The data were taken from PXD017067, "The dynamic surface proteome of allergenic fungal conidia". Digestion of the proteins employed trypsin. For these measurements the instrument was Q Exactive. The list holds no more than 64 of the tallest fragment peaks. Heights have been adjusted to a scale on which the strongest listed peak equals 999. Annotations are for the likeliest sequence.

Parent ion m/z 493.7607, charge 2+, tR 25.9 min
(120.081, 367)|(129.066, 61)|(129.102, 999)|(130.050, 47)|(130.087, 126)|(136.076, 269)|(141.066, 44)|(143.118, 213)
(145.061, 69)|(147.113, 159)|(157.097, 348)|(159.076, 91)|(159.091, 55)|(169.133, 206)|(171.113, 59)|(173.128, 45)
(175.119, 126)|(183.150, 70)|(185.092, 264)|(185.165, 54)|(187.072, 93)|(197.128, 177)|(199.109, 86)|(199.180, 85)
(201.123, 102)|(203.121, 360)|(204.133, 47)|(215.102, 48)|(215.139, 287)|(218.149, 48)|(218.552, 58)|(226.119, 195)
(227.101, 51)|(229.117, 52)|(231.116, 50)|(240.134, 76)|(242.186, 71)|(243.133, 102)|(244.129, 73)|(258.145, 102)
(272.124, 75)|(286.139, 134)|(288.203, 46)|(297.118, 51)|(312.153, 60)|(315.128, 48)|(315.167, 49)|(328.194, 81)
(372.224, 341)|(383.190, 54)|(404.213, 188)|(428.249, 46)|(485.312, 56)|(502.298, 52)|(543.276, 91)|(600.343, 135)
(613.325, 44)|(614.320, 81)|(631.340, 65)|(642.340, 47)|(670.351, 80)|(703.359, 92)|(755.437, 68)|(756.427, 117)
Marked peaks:
404.21	y4
703.36	y7 +DAI
185.09	b2 +SP
157.10	a2
Candidate: SPVDAIKDAA [60%]; else VPVGETDAAK [15%]
Another sequence also explains some of the peaks.